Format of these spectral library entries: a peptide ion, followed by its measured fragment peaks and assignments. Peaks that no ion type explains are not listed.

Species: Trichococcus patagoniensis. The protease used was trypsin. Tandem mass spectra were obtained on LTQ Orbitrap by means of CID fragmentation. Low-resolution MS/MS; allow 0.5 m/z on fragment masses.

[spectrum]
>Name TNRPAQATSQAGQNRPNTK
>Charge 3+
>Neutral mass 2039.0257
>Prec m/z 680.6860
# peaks
371.88 62 <b3 or y10^3>
441.01 15 <y4-H2O or a4>
469.07 53 <b4>
493.34 19 <y9^2>
601.25 61 <y11^2>
647.24 50 <b13-H2O^2 or y18^3>
729.39 43 <y6>
739.17 26 <b7>
750.94 19 <y14^2>
791.40 82 <b15^2>
834.71 54 <y16^2>
897.06 100 <b17^2>
914.04 52 <y8>
947.81 64 <b18^2>
985.24 34 <y9>
1126.30 22 <b11>
Confidence: 0.99

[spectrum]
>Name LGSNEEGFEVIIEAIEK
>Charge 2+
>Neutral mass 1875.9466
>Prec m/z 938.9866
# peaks
460.16 20 <y4>
483.00 15 <b5-H2O>
589.23 61 <y5>
613.12 33 <b6-NH3>
702.27 42 <y6>
703.46 16 <y6+i>
815.02 79 <y7>
815.89 30 <y7+i>
882.60 34 <y16^2>
929.76 25 <prec-H2O^2>
1026.34 19 <y9-NH3>
1043.29 99 <y9>
1062.25 48 <b10>
1175.28 45 <b11>
1190.29 33 <y10>
1247.35 100 <y11>
1248.41 93 <y11+i>
1376.36 91 <y12>
1377.49 54 <y12+i>
1400.51 13 <b13-NH3>
1417.31 18 <b13>
1505.45 17 <y13>
1601.54 24 <b15>
Confidence: 0.99